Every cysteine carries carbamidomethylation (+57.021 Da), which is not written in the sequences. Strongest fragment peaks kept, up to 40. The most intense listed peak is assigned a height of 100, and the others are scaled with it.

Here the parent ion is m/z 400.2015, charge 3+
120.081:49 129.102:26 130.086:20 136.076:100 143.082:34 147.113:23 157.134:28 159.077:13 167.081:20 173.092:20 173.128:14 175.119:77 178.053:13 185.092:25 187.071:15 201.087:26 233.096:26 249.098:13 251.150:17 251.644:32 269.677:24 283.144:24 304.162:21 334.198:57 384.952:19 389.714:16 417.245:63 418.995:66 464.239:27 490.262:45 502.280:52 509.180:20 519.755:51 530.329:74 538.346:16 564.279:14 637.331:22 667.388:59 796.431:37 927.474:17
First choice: AAEMEHLLER, probability 99%
PTMs: none; Elemental formula: C50H83N15O17S; Monoisotopic mass: 1197.5812 Da; Share of listed intensity explained: 46%; Bonds covered: 9 of 9; Protein match: E3 ubiquitin-protein ligase synoviolin (SYVN1, Q86TM6); Position in protein: 71-80; Organism: Homo sapiens
Labelled peaks: {"y1": 175.119, "y4": 530.329, "y3": 417.245, "y5": 667.388, "y5(2+)": 334.198, "y8-H2O(2+)": 519.755, "y6": 796.431, "b2": 143.082, "y7(2+)": 464.239, "internal AE": 201.087, "y2": 304.162, "internal AE-CO": 173.092, "internal HL": 251.150, "y7": 927.474, "y6-H2O(2+)": 389.714, "y9(2+)": 564.279}

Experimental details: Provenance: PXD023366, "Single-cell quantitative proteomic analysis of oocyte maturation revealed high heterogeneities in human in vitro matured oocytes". Organism of origin: Homo sapiens. Single-cell label-free proteomics compared human oocytes at the germinal vesicle (immature) stage with metaphase II oocytes matured in vitro or in vivo, to describe protein changes during maturation and heterogeneity of in vitro matured oocytes. Several oocytes were often taken from the same donor. enzyme=trypsin. Instrument used: Q Exactive HF. Fragmentation used: HCD.